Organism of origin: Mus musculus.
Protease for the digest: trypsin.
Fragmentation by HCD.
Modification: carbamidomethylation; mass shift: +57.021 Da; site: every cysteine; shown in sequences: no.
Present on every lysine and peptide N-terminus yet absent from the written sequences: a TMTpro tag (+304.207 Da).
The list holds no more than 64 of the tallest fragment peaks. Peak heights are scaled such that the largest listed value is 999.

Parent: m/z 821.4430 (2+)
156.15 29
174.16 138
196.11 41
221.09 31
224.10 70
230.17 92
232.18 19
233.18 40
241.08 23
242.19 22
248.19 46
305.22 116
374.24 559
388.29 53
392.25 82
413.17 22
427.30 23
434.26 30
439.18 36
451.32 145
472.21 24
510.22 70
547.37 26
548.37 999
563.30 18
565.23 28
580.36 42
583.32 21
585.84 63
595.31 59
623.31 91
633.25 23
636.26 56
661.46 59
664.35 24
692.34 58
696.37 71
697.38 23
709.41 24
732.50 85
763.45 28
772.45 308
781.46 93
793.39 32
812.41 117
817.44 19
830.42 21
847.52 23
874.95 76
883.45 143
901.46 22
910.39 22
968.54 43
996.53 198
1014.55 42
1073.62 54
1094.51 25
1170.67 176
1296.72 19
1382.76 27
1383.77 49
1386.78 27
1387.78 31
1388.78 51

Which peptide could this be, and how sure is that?
- S(+79.97)PPEDAIPK (prob. 0.99)

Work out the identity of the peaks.
m/z 548.37: y2
m/z 772.45: precursor-H3PO4^2
m/z 996.53: b7-H3PO4
m/z 1170.67: y8
m/z 451.32: y1
m/z 883.45: b6-H3PO4
m/z 812.41: b5-H3PO4
m/z 305.22: whole tag
m/z 623.31: int PPEDAI
m/z 732.50: y4
m/z 510.22: int PPEDA
m/z 585.84: y8^2
m/z 661.46: y3
m/z 1073.62: y7
m/z 439.18: int PPED
m/z 1094.51: b7
m/z 472.21: b1
m/z 697.38: b4-H3PO4
m/z 847.52: y5
m/z 413.17: int PEDA
m/z 910.39: b5

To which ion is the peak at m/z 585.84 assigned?
At m/z 585.84: y8^2, corresponding to the last 8 residues (PPEDAIPK), charge 2+.

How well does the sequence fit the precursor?
The calculated m/z equals 821.4409; accordingly, the error equals +2.6 ppm.